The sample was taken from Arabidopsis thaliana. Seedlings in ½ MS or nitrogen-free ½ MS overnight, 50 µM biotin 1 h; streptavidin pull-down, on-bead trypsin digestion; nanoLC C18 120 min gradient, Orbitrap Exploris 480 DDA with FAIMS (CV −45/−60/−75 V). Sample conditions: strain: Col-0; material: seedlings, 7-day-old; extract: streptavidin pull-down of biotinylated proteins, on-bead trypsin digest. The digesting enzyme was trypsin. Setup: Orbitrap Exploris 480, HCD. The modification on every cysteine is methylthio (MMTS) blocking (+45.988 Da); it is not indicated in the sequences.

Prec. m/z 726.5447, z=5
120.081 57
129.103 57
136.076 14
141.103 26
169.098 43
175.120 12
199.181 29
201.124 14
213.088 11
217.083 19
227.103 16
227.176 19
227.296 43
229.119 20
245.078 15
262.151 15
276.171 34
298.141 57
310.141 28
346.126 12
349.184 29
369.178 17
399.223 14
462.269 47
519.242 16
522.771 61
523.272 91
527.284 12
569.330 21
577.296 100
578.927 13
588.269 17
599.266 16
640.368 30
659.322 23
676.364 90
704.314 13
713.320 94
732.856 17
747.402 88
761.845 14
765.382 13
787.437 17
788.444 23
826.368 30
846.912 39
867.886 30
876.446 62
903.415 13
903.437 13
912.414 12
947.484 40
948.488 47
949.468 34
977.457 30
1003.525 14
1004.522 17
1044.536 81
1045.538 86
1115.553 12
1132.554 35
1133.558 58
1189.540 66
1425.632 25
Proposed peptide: YSHDLSLDHEIDPETALDIFKPDPDFVENEK
Posterior probability: 0.90
Modifications: none
Theoretical neutral mass: 3627.6893 Da
Mass error: -0.6 ppm
Matched intensity: 28%
Residues whose order the peaks leave open: Y1-E10, I11-D12, T15-A16, D18-I19, P22-D23, P24-D25, F26-V27, E28-K31
Peak annotations: 120.081 [F immonium], 129.103 [y1-H2O], 136.076 [Y immonium], 310.141 [int PDP], 519.242 [y4], 588.269 [int PDFVE], 599.266 [b10 2+], 659.322 [y11 2+], 704.314 [b12-H2O 2+], 713.320 [b12 2+], 732.856 [y12 2+], 761.845 [b13 2+], 765.382 [y6], 826.368 [b14 2+], 846.912 [y14 2+], 867.886 [b15-H2O 2+], 912.414 [b16 2+], 977.457 [y8], 1189.540 [y10], 1425.632 [b12]